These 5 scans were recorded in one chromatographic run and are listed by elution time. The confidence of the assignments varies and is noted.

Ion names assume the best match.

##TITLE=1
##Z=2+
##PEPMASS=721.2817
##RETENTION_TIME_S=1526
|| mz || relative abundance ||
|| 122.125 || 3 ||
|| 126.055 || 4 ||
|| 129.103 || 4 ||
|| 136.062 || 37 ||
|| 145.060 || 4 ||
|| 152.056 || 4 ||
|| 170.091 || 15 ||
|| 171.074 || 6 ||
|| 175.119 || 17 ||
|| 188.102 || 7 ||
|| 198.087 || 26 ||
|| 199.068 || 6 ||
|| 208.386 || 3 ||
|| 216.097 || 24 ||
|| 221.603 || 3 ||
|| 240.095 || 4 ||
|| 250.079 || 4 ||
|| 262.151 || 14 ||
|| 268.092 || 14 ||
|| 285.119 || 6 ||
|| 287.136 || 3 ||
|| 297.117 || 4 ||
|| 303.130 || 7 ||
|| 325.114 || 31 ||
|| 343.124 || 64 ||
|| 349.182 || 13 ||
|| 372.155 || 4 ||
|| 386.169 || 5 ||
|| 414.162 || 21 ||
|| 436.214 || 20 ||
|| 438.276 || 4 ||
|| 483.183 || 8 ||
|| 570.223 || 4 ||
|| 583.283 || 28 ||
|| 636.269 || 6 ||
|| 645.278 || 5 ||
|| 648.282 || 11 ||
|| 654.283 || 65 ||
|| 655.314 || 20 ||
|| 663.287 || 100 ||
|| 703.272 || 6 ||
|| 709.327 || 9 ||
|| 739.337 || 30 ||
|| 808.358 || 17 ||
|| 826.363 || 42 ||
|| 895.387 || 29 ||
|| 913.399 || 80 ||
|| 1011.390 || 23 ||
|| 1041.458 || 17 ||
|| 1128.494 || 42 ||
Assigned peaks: 175.12 [y1+ +R]; 262.15 [y2+ +S]; 349.18 [y3+ +S]; 436.21 [y4+ +S]; 583.28 [y5+ +F]; 570.22 [y11++]; 216.10 [b2+ +QS]; 303.13 [b3+ +S]; 739.34 [y7-H3PO4+]; 826.36 [y8-H3PO4+]; 913.40 [y9-H3PO4+]; 1041.46 [y11-H3PO4+]; 1128.49 [y12-H3PO4+]; 198.09 [b2-H2O+]; 285.12 [b3-H2O+]; 343.12 [b4-NH3+]; 414.16 [b5-NH3+]; 188.10 [a2+]; 145.06 [internal SG]
Match: QSSGASSS[+79.9663]SFSSSR
Match probability: 55%
Runners-up: QSSGASSSS[+79.9663]FSSSR, 40%
Same sequence; the site is what is uncertain.
Source protein: ATP-dependent RNA helicase DDX3X (DDX3X, O00571)
Position in protein: 604-617

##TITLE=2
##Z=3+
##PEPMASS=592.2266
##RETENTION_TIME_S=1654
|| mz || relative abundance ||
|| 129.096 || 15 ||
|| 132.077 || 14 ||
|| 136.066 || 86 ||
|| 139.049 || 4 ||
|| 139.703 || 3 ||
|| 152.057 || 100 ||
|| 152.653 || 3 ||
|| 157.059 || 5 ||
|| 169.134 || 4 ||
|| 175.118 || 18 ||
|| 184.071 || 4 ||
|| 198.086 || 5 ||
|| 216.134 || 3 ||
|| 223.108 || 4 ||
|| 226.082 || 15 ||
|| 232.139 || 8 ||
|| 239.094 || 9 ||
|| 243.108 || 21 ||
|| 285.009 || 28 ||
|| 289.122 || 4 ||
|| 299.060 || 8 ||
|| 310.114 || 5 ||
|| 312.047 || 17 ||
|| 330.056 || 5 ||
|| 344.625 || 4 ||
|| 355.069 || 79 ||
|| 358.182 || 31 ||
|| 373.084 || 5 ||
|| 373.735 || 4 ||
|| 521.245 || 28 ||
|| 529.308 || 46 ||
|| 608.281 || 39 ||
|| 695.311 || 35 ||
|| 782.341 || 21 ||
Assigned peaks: 175.12 [y1+ +R]; 232.14 [y2+ +G]; 310.11 [y5++ +YGS[+79.9663]]; 243.11 [b2+ +NQ]; 358.18 [y4-H3PO4+]; 521.25 [y5-H3PO4+]; 608.28 [y6-H3PO4+]; 344.63 [y6-H2O++]; 695.31 [y7-H3PO4+]; 782.34 [y8-H3PO4+]; 226.08 [b2-NH3+]
Match: NQGGYGGSSSSSSYGS[+79.9663]GR
Match probability: 90%
Modifications: phosphorylation on S16
Precursor error: -0.7 ppm
Intensity explained: 33%
Cleavages seen: 4 of 17

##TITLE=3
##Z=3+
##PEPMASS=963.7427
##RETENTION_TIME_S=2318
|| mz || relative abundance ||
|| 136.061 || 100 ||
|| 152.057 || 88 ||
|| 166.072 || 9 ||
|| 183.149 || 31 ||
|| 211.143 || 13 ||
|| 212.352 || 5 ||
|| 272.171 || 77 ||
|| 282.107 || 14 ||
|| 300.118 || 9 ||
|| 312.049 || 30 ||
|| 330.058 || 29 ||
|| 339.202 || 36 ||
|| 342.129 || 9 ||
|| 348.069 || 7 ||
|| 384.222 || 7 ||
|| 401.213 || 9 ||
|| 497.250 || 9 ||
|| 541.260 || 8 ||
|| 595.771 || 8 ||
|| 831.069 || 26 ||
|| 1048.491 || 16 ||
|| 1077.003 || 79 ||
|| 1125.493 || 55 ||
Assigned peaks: none
Match: no peptide assigned

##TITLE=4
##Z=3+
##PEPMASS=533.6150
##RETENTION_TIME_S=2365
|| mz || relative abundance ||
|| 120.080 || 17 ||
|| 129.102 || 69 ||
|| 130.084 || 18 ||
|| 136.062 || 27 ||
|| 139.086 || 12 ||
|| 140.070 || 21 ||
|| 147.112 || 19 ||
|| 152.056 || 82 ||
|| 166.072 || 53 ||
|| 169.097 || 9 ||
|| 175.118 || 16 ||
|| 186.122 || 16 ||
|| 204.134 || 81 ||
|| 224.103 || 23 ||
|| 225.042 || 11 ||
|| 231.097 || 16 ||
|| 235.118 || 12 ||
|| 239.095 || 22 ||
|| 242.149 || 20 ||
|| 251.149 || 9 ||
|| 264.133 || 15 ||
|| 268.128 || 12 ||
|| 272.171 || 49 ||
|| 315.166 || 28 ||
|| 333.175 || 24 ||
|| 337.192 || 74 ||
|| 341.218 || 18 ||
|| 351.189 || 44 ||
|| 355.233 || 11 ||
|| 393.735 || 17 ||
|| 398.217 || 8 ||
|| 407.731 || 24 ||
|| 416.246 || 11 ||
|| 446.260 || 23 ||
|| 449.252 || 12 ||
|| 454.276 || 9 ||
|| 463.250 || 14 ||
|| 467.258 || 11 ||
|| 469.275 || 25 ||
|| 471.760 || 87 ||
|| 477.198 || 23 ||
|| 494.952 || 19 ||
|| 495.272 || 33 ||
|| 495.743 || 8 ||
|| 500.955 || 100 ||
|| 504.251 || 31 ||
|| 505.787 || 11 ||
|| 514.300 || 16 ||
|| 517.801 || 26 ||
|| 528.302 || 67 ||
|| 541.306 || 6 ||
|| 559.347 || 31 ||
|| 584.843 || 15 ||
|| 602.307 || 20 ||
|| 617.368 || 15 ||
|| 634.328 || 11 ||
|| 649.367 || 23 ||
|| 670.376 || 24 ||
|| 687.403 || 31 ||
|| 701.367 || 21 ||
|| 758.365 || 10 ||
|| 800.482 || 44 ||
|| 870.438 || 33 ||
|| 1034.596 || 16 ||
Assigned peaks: 147.11 [y1+ +K]; 204.13 [y2+ +G]; 333.18 [y3+ +E]; 446.26 [y4+ +I]; 559.35 [y5+ +L]; 687.40 [y6+ +Q]; 800.48 [y7+ +L]; 469.28 [y8++ +H]; 1034.60 [y9+ +P]; 517.80 [y9++]; 617.37 [y11++ +KA]; 129.10 [y1-H2O+]; 130.08 [y1-NH3+]; 186.12 [y2-H2O+]; 315.17 [y3-H2O+]; 670.38 [y6-NH3+]; 268.13 [b3-H3PO4+]; 467.26 [b5-H3PO4+]; 701.37 [b7-H3PO4+]; 351.19 [b7-H3PO4++]; 407.73 [b8-H3PO4++]; 471.76 [b9-H3PO4++]; 528.30 [b10-H3PO4++]; 584.84 [b11-H3PO4++]; 649.37 [b12-H3PO4++]; 500.96 [prec-H3PO4+++]; 169.10 [internal AP]; 235.12 [internal PH]; 242.15 [internal LQ]; 251.15 [internal HL]; 355.23 [internal LQL]
Match: S[+79.9663]PTKAPHLQLIEGK
Match probability: 98%
Modifications: phosphorylation on S1
Precursor error: +0.2 ppm
Intensity explained: 56%
Cleavages seen: 10 of 13
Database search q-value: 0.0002
Source protein: Band 4.1-like protein 2 (EPB41L2, O43491)
Position in protein: 598-611

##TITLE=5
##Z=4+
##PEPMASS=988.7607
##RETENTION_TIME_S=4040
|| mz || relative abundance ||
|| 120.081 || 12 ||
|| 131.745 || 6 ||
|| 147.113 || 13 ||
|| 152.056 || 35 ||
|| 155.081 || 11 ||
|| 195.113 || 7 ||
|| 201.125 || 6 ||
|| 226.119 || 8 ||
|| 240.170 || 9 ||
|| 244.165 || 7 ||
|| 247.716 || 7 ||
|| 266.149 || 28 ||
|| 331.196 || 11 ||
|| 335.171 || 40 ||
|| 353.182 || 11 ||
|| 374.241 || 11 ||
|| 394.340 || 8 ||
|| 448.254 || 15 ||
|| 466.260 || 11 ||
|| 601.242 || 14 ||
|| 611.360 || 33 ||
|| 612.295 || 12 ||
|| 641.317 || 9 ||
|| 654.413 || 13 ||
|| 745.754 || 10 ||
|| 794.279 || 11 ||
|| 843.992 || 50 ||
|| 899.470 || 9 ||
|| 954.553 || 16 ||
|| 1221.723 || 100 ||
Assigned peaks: 147.11 [y1+ +K]; 244.17 [y2+ +P]; 331.20 [y3+ +S]; 654.41 [y6+ +PLL]; 954.55 [y9+ +TAQ]; 1221.72 [y12+ +PGL]; 611.36 [y12++]; 843.99 [y17++]; 612.30 [b7-H3PO4+]; 155.08 [internal PG]; 195.11 [internal PP]; 226.12 [internal PQ]; 266.15 [internal PPA]; 353.18 [internal PPAS]; 120.08 [immonium F]
Match: S[+79.9663]PASSSLPAFLPTTHSPPGPQQPPASLPGLTAQPLLSPK
Match probability: 25%
Runners-up: SPASSSLPAFLPTTHS[+79.9663]PPGPQQPPASLPGLTAQPLLSPK, 10%; SPASSS[+79.9663]LPAFLPTTHSPPGPQQPPASLPGLTAQPLLSPK, 5%; SPASS[+79.9663]SLPAFLPTTHSPPGPQQPPASLPGLTAQPLLSPK, 5%; none of these, 55%
Same sequence; the site is what is uncertain.

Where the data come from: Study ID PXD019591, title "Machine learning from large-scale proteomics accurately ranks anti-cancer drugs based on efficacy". Biological source: Homo sapiens. Sample conditions: material: cancer cell line. Enzyme: trypsin. Data acquired on Q Exactive Plus.